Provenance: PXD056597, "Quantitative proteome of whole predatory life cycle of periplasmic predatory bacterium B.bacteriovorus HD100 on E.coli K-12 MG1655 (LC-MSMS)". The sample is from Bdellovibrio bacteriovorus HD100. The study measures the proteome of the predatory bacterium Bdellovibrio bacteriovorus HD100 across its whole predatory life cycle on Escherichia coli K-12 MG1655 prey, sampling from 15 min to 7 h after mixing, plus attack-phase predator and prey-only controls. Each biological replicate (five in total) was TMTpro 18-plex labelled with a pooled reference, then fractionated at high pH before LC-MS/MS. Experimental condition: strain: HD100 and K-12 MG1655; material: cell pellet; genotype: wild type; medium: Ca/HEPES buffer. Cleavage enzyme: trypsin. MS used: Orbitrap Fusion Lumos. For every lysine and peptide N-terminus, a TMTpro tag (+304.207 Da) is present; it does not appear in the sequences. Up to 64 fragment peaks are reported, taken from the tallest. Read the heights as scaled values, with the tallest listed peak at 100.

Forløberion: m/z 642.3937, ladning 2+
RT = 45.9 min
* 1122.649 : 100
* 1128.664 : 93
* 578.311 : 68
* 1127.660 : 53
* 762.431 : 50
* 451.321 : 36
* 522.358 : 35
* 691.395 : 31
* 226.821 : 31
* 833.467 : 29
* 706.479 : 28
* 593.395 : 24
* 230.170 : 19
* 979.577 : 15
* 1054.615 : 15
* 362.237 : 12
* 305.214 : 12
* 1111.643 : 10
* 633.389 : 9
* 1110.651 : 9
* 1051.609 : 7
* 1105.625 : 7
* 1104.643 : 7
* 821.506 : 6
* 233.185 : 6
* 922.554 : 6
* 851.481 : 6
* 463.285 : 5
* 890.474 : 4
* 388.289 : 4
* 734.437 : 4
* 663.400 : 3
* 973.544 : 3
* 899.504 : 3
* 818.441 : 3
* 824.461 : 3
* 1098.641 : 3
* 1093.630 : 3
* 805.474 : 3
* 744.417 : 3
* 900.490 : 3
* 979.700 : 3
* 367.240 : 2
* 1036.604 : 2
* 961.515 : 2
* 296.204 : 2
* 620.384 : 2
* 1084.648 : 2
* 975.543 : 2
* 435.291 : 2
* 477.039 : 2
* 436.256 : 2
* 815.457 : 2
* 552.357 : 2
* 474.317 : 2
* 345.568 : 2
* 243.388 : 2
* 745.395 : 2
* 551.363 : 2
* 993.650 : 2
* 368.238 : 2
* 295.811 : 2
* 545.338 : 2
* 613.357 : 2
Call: GTDLAAK
Reliability: firm
Molecular formula: C44[13C]14H100N10[15N]4O17 | Theoretical neutral mass: 1282.7742 Da | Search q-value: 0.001 | Taxon: Bdellovibrio bacteriovorus | Observed mass: 1282.773 Da
Peak labels: tag ion at 305.214 | b1 at 362.237 | a2 at 435.291 | y1 at 451.321 | b2 at 463.285 | y2 at 522.358 | b3 at 578.311 | y3 at 593.395 | precursor-H2O²⁺ at 633.389 | a4 at 663.400 | b4 at 691.395 | y4 at 706.479 | a5 at 734.437 | b5-H2O at 744.417 | b5 at 762.431 | a6 at 805.474 | b6-H2O at 815.457 | y5 at 821.506 | b6 at 833.467 | y6 at 922.554